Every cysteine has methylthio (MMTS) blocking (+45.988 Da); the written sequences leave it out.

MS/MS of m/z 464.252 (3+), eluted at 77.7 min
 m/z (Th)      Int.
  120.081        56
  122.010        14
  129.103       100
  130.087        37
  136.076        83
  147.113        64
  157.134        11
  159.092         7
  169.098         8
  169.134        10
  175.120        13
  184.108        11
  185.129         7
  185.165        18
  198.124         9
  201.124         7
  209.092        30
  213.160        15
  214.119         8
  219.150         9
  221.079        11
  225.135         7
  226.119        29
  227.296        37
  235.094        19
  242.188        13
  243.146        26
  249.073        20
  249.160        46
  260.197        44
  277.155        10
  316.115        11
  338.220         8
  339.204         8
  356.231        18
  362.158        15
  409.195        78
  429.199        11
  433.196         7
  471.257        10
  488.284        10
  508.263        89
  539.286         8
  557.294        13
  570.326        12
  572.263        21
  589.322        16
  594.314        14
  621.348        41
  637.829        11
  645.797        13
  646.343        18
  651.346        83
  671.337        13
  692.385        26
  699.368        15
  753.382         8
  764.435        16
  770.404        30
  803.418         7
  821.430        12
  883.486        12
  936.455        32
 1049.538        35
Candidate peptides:
* VNKLDEALVCLK | 99%
Modified residues: only the fixed ones | Formula: C60H107N15O18S2 | Bond coverage: 11 of 11 | Measured neutral mass: 1389.734 Da | Residues the ladder does not order: none
Peak assignments: 129.10 (y1-H2O); 130.09 (y1-NH3); 147.11 (y1); 157.13 (int AL-CO); 185.13 (int AL); 185.17 (int LV-CO); 213.16 (int LV); 214.12 (b2); 219.15 (b4-H2O^2+); 221.08 (int VC-CO); 242.19 (y2-H2O); 243.15 (int NK); 249.07 (int VC); 260.20 (y2); 277.16 (b5-NH3^2+); 316.12 (int DEA); 356.23 (int NKL); 362.16 (int LVC); 409.20 (y3); 429.20 (int LDEA); 433.20 (int ALVC); 471.26 (int NKLD); 508.26 (y4); 570.33 (b5); 589.32 (y10^2+); 621.35 (y5); 637.83 (y11-NH3^2+); 646.34 (y11^2+); 692.39 (y6); 699.37 (b6); 753.38 (b7-NH3); 770.40 (b7); 803.42 (y7-H2O); 821.43 (y7); 883.49 (b8); 936.46 (y8); 1049.54 (y9)

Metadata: Sample origin: Arabidopsis thaliana. Recorded for this sample: strain: Col-0; material: seedlings, 7-day-old; extract: streptavidin pull-down of biotinylated proteins, on-bead trypsin digest. The digest was prepared with trypsin. MS2 spectra: HCD, acquired on Orbitrap Exploris 480.